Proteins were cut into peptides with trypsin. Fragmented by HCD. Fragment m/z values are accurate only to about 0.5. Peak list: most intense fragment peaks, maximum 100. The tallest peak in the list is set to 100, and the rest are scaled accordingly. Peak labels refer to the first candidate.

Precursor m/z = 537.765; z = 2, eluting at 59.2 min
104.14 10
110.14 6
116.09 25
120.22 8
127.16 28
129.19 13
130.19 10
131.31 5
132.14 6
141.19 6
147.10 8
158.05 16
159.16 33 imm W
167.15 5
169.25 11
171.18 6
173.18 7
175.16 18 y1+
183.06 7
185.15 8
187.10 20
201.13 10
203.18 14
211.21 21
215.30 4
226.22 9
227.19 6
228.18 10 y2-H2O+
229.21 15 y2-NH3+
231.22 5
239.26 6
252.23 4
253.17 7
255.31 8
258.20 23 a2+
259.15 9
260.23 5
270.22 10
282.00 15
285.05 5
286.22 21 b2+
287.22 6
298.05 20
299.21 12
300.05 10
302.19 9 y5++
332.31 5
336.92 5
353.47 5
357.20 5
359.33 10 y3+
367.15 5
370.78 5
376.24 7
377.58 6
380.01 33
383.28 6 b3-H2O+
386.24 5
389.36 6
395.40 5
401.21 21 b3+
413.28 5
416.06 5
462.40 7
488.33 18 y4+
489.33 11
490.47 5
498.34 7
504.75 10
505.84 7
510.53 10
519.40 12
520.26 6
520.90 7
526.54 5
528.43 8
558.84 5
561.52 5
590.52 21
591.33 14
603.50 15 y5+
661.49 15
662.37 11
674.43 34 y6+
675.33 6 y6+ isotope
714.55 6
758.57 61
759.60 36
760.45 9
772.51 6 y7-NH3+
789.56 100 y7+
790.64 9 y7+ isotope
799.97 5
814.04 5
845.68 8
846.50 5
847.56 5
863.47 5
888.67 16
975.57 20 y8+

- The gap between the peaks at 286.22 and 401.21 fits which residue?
  The interval measures 114.99 and matches aspartate (D), residue mass 115.03.

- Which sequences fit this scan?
  VWDADELAR [very high, 99%]

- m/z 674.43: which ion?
  The ion observed at m/z 674.43 is y6+. It represents the last 6 residues (ADELAR), charge 1+.

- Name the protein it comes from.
  cysteine-S-conjugate beta-lyase (DR_1452, Q9RUD5), residues 184 to 192.

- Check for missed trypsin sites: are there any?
  None were missed.